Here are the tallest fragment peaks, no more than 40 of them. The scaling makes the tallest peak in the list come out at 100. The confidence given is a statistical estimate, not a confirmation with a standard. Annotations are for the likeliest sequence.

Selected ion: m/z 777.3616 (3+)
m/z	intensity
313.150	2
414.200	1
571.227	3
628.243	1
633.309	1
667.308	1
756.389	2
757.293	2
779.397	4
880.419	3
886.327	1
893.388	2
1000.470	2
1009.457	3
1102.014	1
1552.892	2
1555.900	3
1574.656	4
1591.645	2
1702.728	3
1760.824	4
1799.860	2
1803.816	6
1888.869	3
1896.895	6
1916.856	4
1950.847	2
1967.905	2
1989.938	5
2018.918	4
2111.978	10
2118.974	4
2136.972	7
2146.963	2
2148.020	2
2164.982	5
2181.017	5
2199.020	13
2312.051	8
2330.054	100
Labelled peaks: y2 at 313.150 | y3 at 414.200 | y15++ at 880.419 | y16 at 1896.895 | y17 at 1967.905 | y19 at 2111.978 | y20 at 2199.020 | b6 at 571.227 | b7 at 628.243 | b8 at 757.293 | b9 at 886.327 | b15 at 1574.656 | b16 at 1702.728 | b18 at 1916.856 | b19++ at 1009.457 | b20 at 2164.982 | y20-H2O at 2181.017 | b17-H2O++ at 893.388 | b19-H2O++ at 1000.470 | b20-H2O at 2146.963 | a18 at 1888.869 | a20 at 2136.972 | precursor at 2330.054
Likeliest peptide: MSSGAHGEEGSARMWKTLTFF
How sure: 99%
Formula: C102H152N28O31S2
Theoretical neutral mass: 2329.0620 Da
Error: +0.4 ppm
Intensity explained: 77%
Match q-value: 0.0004
Taxon: Homo sapiens
Residues the ladder does not order: S3-G4, G10-W15, T17-L18

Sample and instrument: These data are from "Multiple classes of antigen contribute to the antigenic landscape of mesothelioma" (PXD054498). The sample derives from Homo sapiens. Conditions of this sample: material: pleural effusion cells; clinical group: epithelioid malignant pleural mesothelioma; extract: HLA class I peptides (W6/32 immunoprecipitation). These peptides were analyzed without prior protease digestion. The spectra were recorded on Bruker Daltonics timsTOF series.